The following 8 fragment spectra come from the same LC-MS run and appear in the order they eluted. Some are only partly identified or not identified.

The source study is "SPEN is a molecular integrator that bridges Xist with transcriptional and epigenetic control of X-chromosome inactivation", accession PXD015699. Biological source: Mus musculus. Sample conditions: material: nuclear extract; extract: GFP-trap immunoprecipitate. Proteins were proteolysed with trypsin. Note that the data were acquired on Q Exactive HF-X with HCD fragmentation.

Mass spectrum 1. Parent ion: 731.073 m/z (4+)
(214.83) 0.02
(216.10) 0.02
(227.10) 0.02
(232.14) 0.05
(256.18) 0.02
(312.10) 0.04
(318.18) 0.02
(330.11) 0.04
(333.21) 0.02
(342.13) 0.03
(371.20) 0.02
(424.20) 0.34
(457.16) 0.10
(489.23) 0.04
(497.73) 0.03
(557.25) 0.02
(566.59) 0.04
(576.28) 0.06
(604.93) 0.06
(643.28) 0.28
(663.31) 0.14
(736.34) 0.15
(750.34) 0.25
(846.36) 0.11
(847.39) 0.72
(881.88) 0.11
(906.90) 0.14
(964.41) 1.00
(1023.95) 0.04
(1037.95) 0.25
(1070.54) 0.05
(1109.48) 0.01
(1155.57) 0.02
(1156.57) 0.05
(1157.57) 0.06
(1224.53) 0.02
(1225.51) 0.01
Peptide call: (pyro)-QRTSGSGFHREGSTPEDDFPSSSGNGNK
Confidence: 0.90
Labelled peaks: PE internal at 227.10, y_3+ at 318.18, PED internal at 342.13, y_9++ at 424.20, PEDD internal at 457.16, y_10++ at 497.73, b_16+++ at 566.59, y_6+ at 576.28, b_17+++ at 604.93, b_18+++ at 643.28, y_7+ at 663.31, b_14++ at 736.34, y_8+ at 750.34, y_9+ at 847.39, b_17++ at 906.90, b_18++ at 964.41, b_19++ at 1037.95, y_11+ at 1109.48

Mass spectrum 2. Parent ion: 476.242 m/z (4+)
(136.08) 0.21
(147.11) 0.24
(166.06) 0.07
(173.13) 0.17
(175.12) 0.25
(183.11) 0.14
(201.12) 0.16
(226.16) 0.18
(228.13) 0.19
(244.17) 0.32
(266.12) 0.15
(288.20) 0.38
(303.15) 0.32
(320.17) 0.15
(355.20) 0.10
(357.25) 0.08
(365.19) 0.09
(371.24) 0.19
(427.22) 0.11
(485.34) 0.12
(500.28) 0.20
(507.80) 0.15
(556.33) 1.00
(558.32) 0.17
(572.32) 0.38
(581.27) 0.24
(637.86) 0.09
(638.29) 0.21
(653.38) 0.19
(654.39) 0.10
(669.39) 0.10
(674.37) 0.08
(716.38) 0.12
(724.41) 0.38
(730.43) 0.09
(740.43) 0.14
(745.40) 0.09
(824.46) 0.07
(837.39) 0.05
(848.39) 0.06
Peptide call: RTLEPDLTEDDVENKK
Confidence: 0.60
Labelled peaks: y_1+ at 147.11, b_3+ at 371.24, b_4+ at 500.28

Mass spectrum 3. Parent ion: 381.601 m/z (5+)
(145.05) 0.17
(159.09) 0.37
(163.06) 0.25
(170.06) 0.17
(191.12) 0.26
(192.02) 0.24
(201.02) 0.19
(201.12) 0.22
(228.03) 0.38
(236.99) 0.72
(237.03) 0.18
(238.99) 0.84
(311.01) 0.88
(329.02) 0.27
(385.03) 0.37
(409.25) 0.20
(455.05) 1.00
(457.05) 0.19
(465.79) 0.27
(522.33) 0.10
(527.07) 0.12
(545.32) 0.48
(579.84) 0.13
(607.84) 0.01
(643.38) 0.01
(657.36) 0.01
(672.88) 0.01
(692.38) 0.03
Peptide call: ISDEDWDIIHRVHLR
Confidence: 0.90
Labelled peaks: Imm-W at 159.09, b_2+ at 201.12, y_6++ at 409.25, y_7++ at 465.79, y_8++ at 522.33, y_9++ at 579.84, y_10++ at 672.88

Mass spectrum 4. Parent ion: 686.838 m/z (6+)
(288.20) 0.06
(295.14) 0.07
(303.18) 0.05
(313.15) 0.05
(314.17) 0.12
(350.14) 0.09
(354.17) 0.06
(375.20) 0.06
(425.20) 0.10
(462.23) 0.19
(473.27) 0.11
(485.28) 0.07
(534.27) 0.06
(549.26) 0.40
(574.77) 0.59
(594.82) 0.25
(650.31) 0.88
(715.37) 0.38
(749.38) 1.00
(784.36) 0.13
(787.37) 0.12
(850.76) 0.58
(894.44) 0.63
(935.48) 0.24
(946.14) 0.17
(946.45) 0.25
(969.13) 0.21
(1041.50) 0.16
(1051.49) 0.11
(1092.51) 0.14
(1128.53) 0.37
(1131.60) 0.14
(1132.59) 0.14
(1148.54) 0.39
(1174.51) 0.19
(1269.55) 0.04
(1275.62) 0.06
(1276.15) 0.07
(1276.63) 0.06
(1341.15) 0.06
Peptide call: KALMGSFDDKVEDHGVVMSHPVGIMPGSASTSVVTSSEAR
Confidence: 0.90
Labelled peaks: PGSA internal at 313.15, SFD internal at 350.14, y_3+ at 375.20, y_4+ at 462.23, y_5+ at 549.26, y_6+ at 650.31, y_7+ at 749.38, b_14++ at 787.37, b_24+++ at 850.76, b_25+++ at 894.44, y_9+ at 935.48, b_20++ at 1092.51, b_24++ at 1275.62, b_25++ at 1341.15

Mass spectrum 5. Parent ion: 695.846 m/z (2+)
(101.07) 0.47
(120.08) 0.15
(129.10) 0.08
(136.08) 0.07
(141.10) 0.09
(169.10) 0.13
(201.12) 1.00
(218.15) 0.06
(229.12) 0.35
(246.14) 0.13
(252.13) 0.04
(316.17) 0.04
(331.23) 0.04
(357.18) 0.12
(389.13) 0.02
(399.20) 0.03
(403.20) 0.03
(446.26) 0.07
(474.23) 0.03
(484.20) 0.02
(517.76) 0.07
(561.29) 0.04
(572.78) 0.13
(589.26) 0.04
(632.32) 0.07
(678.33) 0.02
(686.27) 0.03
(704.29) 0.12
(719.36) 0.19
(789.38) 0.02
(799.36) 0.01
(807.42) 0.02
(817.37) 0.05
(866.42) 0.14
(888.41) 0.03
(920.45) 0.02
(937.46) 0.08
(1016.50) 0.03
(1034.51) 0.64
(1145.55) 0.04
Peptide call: DIQPAFSADDIAK
Confidence: 0.99
Labelled peaks: Imm-Q at 101.07, Imm-F at 120.08, y_1-H2O+ at 129.10, PA-CO internal at 141.10, PA internal at 169.10, a_2+ at 201.12, y_2+ at 218.15, b_2+ at 229.12, PAF internal at 316.17, y_3+ at 331.23, b_3+ at 357.18, SADD internal at 389.13, PAFS internal at 403.20, y_4+ at 446.26, y_10++ at 517.76, y_5+ at 561.29, y_11-H2O++ at 572.78, PAFSAD internal at 589.26, y_6+ at 632.32, y_7+ at 719.36, y_8+ at 866.42, y_9+ at 937.46, y_10-H2O+ at 1016.50, y_10+ at 1034.51, y_11-NH3+ at 1145.55

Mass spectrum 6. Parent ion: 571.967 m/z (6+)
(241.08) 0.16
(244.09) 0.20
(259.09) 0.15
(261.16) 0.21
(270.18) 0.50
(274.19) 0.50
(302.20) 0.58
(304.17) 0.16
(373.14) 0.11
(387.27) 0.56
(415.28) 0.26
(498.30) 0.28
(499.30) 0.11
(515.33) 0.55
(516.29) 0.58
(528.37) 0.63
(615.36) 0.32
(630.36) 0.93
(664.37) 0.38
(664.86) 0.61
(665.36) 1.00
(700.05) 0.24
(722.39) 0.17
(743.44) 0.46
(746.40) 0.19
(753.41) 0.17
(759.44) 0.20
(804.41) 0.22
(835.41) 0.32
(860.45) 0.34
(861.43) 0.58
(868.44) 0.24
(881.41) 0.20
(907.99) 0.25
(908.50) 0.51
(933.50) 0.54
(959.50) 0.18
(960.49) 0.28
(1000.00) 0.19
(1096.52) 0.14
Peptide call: KTDKPRLEDKDDLDVTELSNEELLDQLVR
Confidence: 0.90
Labelled peaks: y_2+ at 274.19, NEE internal at 373.14, y_3+ at 387.27, y_4-NH3+ at 498.30, y_4+ at 515.33, y_5+ at 630.36, y_6+ at 743.44, b_14++ at 835.41, b_17++ at 1000.00

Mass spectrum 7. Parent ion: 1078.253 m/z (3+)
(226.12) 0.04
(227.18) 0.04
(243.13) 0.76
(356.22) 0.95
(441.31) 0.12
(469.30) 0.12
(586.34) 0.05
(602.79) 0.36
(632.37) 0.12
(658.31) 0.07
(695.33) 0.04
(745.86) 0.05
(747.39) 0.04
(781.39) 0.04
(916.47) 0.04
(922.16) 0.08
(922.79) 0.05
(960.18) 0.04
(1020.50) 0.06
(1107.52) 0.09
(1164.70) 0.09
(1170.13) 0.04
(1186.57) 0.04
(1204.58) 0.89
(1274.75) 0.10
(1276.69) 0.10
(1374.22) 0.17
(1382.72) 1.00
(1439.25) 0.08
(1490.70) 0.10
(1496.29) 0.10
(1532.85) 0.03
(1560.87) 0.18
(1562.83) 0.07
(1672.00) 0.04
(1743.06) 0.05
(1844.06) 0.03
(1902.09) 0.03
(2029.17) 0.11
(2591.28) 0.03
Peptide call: LELLPDTLLRPSPLLATGQPSGSEDLTKDR
Confidence: 0.90
Labelled peaks: QP internal at 226.12, LL internal at 227.18, b_2+ at 243.13, b_3+ at 356.22, a_4+ at 441.31, b_4+ at 469.30, y_11++ at 602.79, y_5+ at 632.37, y_12-NH3++ at 658.31, y_13++ at 695.33, y_14++ at 745.86, y_6+ at 747.39, y_9+ at 1020.50, y_10+ at 1107.52, b_10+ at 1164.70, y_11-H2O+ at 1186.57, y_11+ at 1204.58, y_24++ at 1276.69, y_26-NH3++ at 1374.22, y_26++ at 1382.72, y_14+ at 1490.70, b_15+ at 1672.00, b_17+ at 1844.06, b_19+ at 2029.17

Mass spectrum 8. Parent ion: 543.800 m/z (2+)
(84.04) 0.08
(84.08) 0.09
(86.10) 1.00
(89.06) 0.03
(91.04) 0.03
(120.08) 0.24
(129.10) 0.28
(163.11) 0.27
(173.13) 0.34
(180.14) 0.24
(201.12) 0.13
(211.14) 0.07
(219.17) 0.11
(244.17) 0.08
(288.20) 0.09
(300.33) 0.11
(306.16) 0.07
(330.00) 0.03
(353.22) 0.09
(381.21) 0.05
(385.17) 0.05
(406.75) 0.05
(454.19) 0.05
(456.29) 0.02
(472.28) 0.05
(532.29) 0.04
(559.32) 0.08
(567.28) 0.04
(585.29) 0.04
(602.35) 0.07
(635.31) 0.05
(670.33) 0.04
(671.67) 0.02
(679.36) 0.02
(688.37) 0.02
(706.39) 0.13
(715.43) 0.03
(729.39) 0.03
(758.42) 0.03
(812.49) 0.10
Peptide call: (pyro)-QIGVFSPSLR
Confidence: 0.90
Labelled peaks: a_1+ at 84.04, Imm-L/I at 86.10, Imm-F at 120.08, y_2+ at 288.20, a_4+ at 353.22, b_4+ at 381.21, y_4+ at 472.28, y_5+ at 559.32, y_6-H2O+ at 688.37, y_6+ at 706.39